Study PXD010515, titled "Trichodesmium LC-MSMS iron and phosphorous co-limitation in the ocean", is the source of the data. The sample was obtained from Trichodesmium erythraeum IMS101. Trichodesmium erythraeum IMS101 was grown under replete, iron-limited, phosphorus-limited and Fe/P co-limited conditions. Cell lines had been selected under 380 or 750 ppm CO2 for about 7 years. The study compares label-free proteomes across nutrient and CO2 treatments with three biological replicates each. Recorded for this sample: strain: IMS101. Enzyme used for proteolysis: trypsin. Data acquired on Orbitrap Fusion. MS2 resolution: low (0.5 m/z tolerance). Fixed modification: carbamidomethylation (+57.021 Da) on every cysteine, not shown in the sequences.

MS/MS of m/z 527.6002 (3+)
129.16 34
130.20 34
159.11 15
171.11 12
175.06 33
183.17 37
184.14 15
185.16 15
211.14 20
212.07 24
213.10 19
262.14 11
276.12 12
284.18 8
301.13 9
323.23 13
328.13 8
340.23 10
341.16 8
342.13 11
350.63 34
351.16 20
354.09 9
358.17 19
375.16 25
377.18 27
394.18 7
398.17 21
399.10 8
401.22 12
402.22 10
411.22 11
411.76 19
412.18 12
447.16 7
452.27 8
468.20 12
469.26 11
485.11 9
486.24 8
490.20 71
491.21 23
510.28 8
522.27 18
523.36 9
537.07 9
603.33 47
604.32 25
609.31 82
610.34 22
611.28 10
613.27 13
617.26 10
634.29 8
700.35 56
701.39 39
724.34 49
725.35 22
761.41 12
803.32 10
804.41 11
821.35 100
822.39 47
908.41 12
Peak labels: 821.35 [y7], 609.31 [y5], 724.34 [y6], 822.39 [y7 13C], 175.06 [y1], 375.16 [y3], 725.35 [y6 13C], 610.34 [y5 13C], 358.17 [y3-NH3], 522.27 [y4], 159.11 [imm. W], 908.41 [y8], 276.12 [b2], 262.14 [y2], 411.22 [y7++], 328.13 [b5-H2O++]
Possible sequences:
1. FKPNWSPDSFLSR (confident, 99%)
Backbone bonds with an ion: 9 of 12 | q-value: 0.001 | Protein: Glycosyl transferase, family 2 (Tery_2707, Q111C8) | Location: 961-973 | Species: Trichodesmium erythraeum | Measured neutral mass: 1579.779 Da | Specificity: one end was not made by the enzyme | Order taken from the database: F1-K2, P3-W5